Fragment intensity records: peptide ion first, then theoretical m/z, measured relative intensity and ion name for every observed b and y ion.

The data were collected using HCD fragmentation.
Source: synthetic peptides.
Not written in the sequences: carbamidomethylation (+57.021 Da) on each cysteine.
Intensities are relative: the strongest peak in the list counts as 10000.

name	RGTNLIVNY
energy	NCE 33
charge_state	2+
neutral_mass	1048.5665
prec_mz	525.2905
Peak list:
(182.081,2695) = y1+;
(271.656,347) = b5++;
(296.124,3003) = y2+;
(315.178,50) = b3+;
(328.198,660) = b6++;
(377.732,97) = b7++;
(395.193,390) = y3+;
(429.220,2423) = b4+;
(434.754,27) = b8++;
(508.277,51) = y4+;
(542.305,10000) = b5+;
(655.389,9463) = b6+;
(754.457,5322) = b7+;
(868.500,2239) = b8+
$$$$

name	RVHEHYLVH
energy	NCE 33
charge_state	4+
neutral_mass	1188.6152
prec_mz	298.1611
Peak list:
(156.077,10000) = y1+;
(197.121,321) = b3++;
(255.145,1785) = y2+;
(256.177,1232) = b2+;
(330.172,652) = b5++;
(368.229,479) = y3+;
(393.236,1809) = b3+;
(522.278,2025) = b4+;
(659.337,278) = b5+
$$$$

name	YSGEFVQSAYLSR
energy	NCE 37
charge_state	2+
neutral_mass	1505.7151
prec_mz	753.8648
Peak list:
(175.119,2910) = y1+;
(251.103,2235) = b2+;
(262.151,1324) = y2+;
(308.124,701) = b3+;
(375.235,1083) = y3+;
(437.167,916) = b4+;
(538.298,1672) = y4+;
(609.336,1746) = y5+;
(696.367,6519) = y6+;
(824.426,10000) = y7+;
(923.495,6855) = y8+;
(1070.563,5234) = y9+;
(1199.605,678) = y10+;
(1256.627,2966) = y11+;
(1343.659,1685) = y12+
$$$$

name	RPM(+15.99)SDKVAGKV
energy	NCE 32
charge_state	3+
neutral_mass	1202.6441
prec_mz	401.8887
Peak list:
(118.086,3909) = y1+;
(201.102,1000) = b3++;
(237.158,458) = y5++;
(246.181,2676) = y2+;
(254.161,3716) = b2+;
(303.203,3647) = y3+;
(374.240,10000) = y4+;
(401.197,1738) = b3+;
(415.713,1461) = b7++;
(473.308,2700) = y5+;
(488.229,1469) = b4+;
(543.790,1598) = b10++;
(603.255,7803) = b5+;
(731.350,4502) = b6+;
(830.419,1121) = b7+;
(901.456,742) = b8+;
(958.477,599) = b9+
$$$$